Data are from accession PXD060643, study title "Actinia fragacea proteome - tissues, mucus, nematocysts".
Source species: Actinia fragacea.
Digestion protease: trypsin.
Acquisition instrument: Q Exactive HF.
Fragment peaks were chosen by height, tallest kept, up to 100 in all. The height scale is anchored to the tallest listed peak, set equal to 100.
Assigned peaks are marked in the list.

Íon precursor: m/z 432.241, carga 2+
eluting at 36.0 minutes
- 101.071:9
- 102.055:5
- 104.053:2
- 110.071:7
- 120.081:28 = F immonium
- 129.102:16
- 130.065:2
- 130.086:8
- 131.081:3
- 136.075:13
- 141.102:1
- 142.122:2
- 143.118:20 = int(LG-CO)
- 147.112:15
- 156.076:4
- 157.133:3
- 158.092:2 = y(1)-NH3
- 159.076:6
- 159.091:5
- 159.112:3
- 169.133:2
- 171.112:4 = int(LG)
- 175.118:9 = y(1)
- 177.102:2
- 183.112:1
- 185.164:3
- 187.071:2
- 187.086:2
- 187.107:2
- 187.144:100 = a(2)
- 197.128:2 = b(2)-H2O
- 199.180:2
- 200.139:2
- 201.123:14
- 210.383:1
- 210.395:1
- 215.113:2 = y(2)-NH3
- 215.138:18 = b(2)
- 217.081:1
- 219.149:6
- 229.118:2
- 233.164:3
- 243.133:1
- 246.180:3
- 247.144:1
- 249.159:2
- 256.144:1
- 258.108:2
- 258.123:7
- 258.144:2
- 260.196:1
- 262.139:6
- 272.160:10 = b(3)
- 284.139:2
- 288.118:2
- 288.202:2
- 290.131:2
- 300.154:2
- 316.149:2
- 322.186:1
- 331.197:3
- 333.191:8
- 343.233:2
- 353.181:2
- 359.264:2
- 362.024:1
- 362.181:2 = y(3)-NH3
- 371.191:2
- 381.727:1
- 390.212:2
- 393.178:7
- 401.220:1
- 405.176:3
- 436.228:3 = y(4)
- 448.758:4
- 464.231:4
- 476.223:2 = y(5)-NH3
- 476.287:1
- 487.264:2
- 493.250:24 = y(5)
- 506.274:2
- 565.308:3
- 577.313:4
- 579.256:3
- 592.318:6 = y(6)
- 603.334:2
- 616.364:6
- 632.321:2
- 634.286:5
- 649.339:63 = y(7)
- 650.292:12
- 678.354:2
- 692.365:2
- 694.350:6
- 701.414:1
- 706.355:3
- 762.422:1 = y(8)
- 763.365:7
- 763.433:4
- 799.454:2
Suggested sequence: TLGVGGFGR - 99%
Explained intensity: 49% | Backbone bonds with an ion: 6 of 8 | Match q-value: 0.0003 | From protein: cGMP-dependent protein kinase (LOC116289897, A0A6P8HC44) | Neutral mass: 862.467 Da